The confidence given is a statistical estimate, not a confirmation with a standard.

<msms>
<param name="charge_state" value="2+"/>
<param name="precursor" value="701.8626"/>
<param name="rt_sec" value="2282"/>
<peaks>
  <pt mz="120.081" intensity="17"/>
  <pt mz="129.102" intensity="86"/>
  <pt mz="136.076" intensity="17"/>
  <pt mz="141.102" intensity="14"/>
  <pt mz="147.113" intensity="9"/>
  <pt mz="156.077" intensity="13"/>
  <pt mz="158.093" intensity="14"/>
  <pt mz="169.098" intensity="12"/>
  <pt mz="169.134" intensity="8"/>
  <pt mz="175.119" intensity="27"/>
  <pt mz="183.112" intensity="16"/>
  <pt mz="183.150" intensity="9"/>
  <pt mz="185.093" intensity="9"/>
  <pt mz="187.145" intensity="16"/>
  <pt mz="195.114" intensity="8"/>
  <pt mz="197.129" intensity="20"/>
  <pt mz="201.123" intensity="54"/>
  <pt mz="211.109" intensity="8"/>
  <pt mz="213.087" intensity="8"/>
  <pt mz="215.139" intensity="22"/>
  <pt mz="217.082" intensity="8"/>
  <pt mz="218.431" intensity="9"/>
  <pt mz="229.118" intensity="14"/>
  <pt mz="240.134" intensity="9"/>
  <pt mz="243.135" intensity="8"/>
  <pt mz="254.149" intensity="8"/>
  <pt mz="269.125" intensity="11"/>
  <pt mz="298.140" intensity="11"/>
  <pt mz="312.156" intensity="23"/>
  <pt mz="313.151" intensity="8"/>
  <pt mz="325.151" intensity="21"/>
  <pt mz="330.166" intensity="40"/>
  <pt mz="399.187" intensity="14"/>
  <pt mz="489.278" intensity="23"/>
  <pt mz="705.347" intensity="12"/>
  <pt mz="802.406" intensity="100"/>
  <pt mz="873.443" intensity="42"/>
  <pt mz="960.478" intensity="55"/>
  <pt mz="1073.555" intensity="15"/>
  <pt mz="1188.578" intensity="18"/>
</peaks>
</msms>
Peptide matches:
1. ITDLSAPSESINR: 0.99
Modified residues: none | Calculated mass: 1401.7100 Da | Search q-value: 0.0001 | Measured neutral mass: 1401.711 Da | Stretches of unproven order: I1-T2, S8-E9, S10-N12
Explained peaks:
mz,ion
141.102,int. AP-CO
158.093,y1-NH3
169.098,int. AP
175.119,y1
183.112,int. LS-H2O
185.093,int. PS
187.145,a2
197.129,b2-H2O
201.123,int. LS
215.139,b2
217.082,int. TD
229.118,int. DL
312.156,b3-H2O
330.166,b3
489.278,y4
705.347,y6
802.406,y7
873.443,y8
960.478,y9
1073.555,y10
1188.578,y11

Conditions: Conditions of this sample: material: conidial surface peptides (trypsin shaving); medium: potato dextrose agar. Protease: trypsin. Run on Q Exactive HF.